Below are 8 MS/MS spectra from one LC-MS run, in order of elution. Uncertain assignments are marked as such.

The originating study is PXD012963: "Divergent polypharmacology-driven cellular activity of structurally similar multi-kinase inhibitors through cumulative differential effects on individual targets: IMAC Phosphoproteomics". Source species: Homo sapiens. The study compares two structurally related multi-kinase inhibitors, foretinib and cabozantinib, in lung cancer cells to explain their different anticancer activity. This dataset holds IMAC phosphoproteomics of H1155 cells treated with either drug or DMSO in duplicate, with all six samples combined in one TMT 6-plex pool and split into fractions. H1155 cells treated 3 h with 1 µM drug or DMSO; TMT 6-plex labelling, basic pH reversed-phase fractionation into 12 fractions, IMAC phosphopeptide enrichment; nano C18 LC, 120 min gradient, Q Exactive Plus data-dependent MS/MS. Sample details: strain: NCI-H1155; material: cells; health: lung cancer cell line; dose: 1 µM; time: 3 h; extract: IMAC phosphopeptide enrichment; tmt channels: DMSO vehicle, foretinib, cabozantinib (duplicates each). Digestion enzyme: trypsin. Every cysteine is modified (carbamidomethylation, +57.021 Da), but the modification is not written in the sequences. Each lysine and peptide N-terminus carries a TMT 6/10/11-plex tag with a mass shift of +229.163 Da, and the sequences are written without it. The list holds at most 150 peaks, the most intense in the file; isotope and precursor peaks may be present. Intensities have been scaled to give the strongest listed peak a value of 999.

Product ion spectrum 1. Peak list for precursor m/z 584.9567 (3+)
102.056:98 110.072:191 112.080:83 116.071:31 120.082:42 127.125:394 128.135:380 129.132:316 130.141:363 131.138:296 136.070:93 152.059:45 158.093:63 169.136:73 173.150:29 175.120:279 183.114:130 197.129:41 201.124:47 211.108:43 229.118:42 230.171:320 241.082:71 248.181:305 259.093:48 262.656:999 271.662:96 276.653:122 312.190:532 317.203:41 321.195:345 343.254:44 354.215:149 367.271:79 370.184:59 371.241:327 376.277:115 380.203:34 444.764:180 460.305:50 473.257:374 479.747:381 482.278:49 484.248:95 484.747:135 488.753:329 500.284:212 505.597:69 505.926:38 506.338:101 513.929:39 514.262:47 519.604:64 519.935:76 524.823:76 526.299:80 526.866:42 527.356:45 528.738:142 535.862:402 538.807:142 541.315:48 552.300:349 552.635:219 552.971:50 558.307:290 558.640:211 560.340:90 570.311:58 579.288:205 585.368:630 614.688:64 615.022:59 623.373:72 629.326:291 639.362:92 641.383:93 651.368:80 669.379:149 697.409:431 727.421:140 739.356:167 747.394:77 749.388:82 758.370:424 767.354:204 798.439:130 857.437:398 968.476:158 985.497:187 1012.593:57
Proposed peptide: SSS[+79.9663]PVQVEEEPVR selected as M+1 (likely); or SS[+79.9663]SPVQVEEEPVR selected as M+1 (long shot)
Too few site-determining ions to place the modification firmly.
Species: Homo sapiens | Neutral mass: 1751.848 Da (M+1 peak)
Fragment annotation, taking the likeliest candidate: y6 (758.370), y7 (857.437), reporter (127.125), reporter (128.135), b3-H3PO4 (473.257), reporter (130.141), y3 (371.241), cleaved tag (230.171), reporter (129.132), reporter (131.138), y5 (629.326), y1 (175.120), y4 (500.284), b5 (767.354), y8 (985.497), a5 (739.356), y8-NH3 (968.476), b5-H3PO4 (669.379), y3-NH3 (354.215), y8-H2O++ isotope (484.747), Imm-E (102.056), y8-H2O++ (484.248), y1-NH3 (158.093), b4-H3PO4 (570.311), y4-H2O (482.278), b1 (317.203)

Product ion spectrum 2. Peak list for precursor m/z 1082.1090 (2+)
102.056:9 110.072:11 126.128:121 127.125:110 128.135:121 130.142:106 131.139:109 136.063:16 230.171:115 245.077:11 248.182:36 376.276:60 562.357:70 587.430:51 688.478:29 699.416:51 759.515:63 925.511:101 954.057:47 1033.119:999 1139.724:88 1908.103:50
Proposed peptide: KTAPTLS[+79.9663]PEHWK selected as M+1 (very likely); or KTAPT[+79.9663]LSPEHWK selected as M+1 (long shot)
Too few site-determining ions to place the modification firmly.
Calculated monoisotopic mass: 2161.1905 Da | Species: Homo sapiens | Neutral mass: 2162.203 Da (M+1 peak)
Fragment annotation, taking the likeliest candidate: reporter (126.128), reporter (128.135), cleaved tag (230.171), reporter (127.125), reporter (131.139), reporter (130.142), y5 (925.511), b7-H3PO4 (1139.724), y2 (562.357), b3 (759.515), y1 (376.276), b1 (587.430), y3 (699.416), b2 (688.478), Imm-H (110.072), Imm-E (102.056)

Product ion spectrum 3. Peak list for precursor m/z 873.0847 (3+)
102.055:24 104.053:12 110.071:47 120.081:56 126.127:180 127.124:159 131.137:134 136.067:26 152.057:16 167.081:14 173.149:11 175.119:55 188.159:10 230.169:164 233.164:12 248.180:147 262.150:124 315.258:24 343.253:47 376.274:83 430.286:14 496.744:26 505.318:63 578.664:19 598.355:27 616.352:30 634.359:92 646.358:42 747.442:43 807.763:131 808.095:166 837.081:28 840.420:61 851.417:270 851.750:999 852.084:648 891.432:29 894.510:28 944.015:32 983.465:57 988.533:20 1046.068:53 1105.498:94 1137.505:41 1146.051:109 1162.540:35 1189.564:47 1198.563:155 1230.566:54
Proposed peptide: LSSEMNTSTVNSAREELM[+15.9949]ESR selected as M+1 (very likely)
Calculated monoisotopic mass: 2615.2370 Da | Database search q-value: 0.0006 | Species: Homo sapiens | Neutral mass: 2616.232 Da (M+1 peak)
Fragment annotation: parent-CH4SO+++ isotope (851.750), parent-CH4SO+++ 2nd isotope (852.084), parent-CH4SO+++ (851.417), reporter (126.127), cleaved tag (230.169), reporter (127.124), reporter (131.137), y2 (262.150), y20-CH4SO++ (1105.498), b16++ (983.465), y1 (175.119), b1 (343.253), b4 (646.358), y20++ (1137.505), b9-H2O (1162.540), b6 (891.432), a1 (315.258), Imm-E (102.055), b2 (430.286), Imm-M (104.053)

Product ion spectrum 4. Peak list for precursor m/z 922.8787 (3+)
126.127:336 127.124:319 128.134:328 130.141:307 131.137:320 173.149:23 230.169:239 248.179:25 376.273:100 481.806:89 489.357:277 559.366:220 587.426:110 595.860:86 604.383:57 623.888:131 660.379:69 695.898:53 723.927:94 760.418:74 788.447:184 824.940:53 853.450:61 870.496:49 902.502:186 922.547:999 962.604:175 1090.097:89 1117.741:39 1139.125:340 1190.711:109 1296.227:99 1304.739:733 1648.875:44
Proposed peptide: KIFDIDEAEEGVKDLK selected as M+1 (near certain)
Calculated monoisotopic mass: 2764.6034 Da | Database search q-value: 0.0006 | Species: Homo sapiens | Neutral mass: 2765.614 Da (M+1 peak)
Fragment annotation: b14++ (1139.125), reporter (126.127), reporter (128.134), reporter (131.137), reporter (127.124), reporter (130.141), y2 (489.357), cleaved tag (230.169), y6++ (559.366), y12++ (902.502), y10++ (788.447), b4 (962.604), y7++ (623.888), b1 (587.426), b6 (1190.711), y1 (376.273), y9++ (723.927), y15++ (1090.097), b4++ (481.806), b6++ (595.860), b9++ (760.418), b7++ (660.379), b11++ (853.450), y3 (604.383), b8++ (695.898), b10++ (824.940), b10 (1648.875)

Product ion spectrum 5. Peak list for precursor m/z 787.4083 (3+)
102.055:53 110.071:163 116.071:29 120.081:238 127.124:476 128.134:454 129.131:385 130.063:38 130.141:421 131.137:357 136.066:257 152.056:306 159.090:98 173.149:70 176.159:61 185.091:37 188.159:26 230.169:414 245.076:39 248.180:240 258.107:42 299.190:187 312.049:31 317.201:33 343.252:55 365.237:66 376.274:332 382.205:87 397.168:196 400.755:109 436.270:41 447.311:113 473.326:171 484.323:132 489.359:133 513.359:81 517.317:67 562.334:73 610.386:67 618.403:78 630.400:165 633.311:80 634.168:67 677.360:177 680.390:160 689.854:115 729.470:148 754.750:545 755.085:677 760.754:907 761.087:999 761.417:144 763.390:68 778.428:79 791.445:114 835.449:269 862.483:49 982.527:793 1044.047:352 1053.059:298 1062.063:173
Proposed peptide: S[+79.9663]PLRPQNYLFGCELK (near certain)
Calculated monoisotopic mass: 2359.2165 Da | Precursor mass error: -5.7 ppm | Species: Homo sapiens | Neutral mass: 2359.203 Da
Fragment annotation: y6 (982.527), parent-H3PO4+++ isotope (755.085), parent-H3PO4+++ (754.750), reporter (127.124), reporter (128.134), reporter (130.141), cleaved tag (230.169), reporter (129.131), reporter (131.137), y1 (376.274), y5 (835.449), Imm-F (120.081), b1 (397.168), y2 (489.359), b9++ (689.854), b4++ (382.205), b8++ (633.311), y4 (778.428), y3 (618.403), b10++ (763.390), Imm-E (102.055)

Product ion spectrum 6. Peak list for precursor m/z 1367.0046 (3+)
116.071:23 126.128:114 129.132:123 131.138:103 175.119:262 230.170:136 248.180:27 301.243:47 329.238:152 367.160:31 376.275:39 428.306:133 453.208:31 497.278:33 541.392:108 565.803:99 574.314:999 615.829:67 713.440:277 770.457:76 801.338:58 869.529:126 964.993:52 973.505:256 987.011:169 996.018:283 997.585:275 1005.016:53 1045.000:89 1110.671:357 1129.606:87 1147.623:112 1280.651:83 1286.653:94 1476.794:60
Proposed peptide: VVLGDGVQLPPGDYSTT[+79.9663]PGGTLFSTT[+79.9663]PGGTRIIYDR selected as M+2 (toss-up); or VVLGDGVQLPPGDYS[+79.9663]TTPGGTLFSTT[+79.9663]PGGTRIIYDR selected as M+2 (long shot); or VVLGDGVQLPPGDY[+79.9663]STTPGGTLFSTT[+79.9663]PGGTRIIYDR selected as M+2 (long shot)
Too few site-determining ions to place the modification firmly.
Neutral mass: 4097.992 Da (M+2 peak)
Fragment annotation, taking the likeliest candidate: y10++ (574.314), b9 (1110.671), y19-H3PO4++ (996.018), b5 (713.440), b8 (997.585), y1 (175.119), b1 (329.238), cleaved tag (230.170), b2 (428.306), b7 (869.529), reporter (129.132), reporter (126.128), y10 (1147.623), b3 (541.392), reporter (131.138), y10-NH3++ (565.803), y19++ (1045.000), y10-H2O (1129.606), b6 (770.457), y11-H3PO4++ (615.829), a1 (301.243), y8++ (497.278), y3 (453.208), internal PPGD (367.160)

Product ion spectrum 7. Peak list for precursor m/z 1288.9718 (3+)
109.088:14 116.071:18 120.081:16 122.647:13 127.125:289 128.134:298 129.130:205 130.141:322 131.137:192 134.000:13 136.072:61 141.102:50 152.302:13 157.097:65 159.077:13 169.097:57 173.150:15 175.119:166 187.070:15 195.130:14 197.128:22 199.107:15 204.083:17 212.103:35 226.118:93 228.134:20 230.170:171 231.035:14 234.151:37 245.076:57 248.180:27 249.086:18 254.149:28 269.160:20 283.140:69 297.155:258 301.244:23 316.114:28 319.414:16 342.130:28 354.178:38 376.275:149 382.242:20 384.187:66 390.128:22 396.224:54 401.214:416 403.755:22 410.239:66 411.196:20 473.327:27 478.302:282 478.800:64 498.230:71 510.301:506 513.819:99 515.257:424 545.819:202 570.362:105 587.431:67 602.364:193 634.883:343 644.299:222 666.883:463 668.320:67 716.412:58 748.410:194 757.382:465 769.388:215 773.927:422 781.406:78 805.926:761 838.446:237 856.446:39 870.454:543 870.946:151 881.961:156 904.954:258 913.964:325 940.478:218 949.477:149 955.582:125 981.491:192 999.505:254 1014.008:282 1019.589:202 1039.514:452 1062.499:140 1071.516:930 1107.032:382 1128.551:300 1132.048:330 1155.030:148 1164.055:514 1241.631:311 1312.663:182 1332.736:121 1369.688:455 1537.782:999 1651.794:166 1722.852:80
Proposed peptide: KM[+15.9949]AVDALEYDESAEDANPAGALEEILENPER selected as M+1 (near certain)
Calculated monoisotopic mass: 3862.8824 Da | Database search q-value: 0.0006 | Species: Homo sapiens | Neutral mass: 3863.894 Da (M+1 peak)
Fragment annotation: y14 (1537.782), b15++ (1071.516), b10++ (805.926), y7 (870.454), b17++ (1164.055), b5++ (510.301), y6 (757.382), b8++ (666.883), y12 (1369.688), y4 (515.257), y3 (401.214), b16++ (1107.032), b12++ (913.964), reporter (130.141), y10 (1241.631), y9 (1128.551), reporter (128.134), reporter (127.125), b14++ (1014.008), internal PAGA (297.155), b12-H2O++ (904.954), y8 (999.505), y5 (644.299), b13-H2O++ (940.478), y14++ (769.388), reporter (129.130), b5 (1019.589), b6++ (545.819), b9++ (748.410), b7++ (602.364), reporter (131.137), y8-H2O (981.491), y11 (1312.663), cleaved tag (230.170), y1 (175.119), b13++ (949.477), b15-H2O++ (1062.499), b8 (1332.736), internal PAG (226.118), y16 (1722.852), y4-NH3 (498.230), internal ANP (283.140), b1 (587.431), internal PAGAL (410.239), y3-NH3 (384.187), Imm-Y (136.072), internal PA (169.097), internal DE (245.076), internal PA-CO (141.102), internal ANPA (354.178), internal NP (212.103), internal AED (316.114), internal DA (187.070), internal SA (159.077)

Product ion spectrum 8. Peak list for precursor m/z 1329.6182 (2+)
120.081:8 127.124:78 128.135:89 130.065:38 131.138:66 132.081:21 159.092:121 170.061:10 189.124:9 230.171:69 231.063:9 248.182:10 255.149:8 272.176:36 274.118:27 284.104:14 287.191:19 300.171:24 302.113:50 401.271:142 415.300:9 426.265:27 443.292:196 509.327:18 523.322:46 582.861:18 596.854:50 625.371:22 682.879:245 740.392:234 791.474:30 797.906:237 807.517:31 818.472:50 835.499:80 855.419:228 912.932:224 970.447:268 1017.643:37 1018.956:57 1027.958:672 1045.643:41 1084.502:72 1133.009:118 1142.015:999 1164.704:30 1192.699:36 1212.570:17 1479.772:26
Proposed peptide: GRPPPTPLFGDDDDDDDIDWLG selected as M+1 (near certain)
Calculated monoisotopic mass: 2656.2132 Da | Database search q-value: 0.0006 | Species: Homo sapiens | Neutral mass: 2657.222 Da (M+1 peak)
Fragment annotation: b19++ (1142.015), b17++ (1027.958), b16++ (970.447), b11++ (682.879), b13++ (797.906), b12++ (740.392), b14++ (855.419), b15++ (912.932), b2 (443.292), Imm-W (159.092), b19-H2O++ (1133.009), reporter (128.135), b6 (835.499), reporter (127.124), b18++ (1084.502), cleaved tag (230.171), reporter (131.138), b17-H2O++ (1018.956), b6-NH3 (818.472), internal DW (302.113), b3-NH3 (523.322), b8 (1045.643), a8 (1017.643), b9 (1192.699), internal WL-CO (272.176), a9 (1164.704), b2-NH3 (426.265), internal DW-CO (274.118), b12 (1479.772), internal WL (300.171), b1 (287.191), a2 (415.300), y2 (189.124), internal DD (231.063), Imm-F (120.081)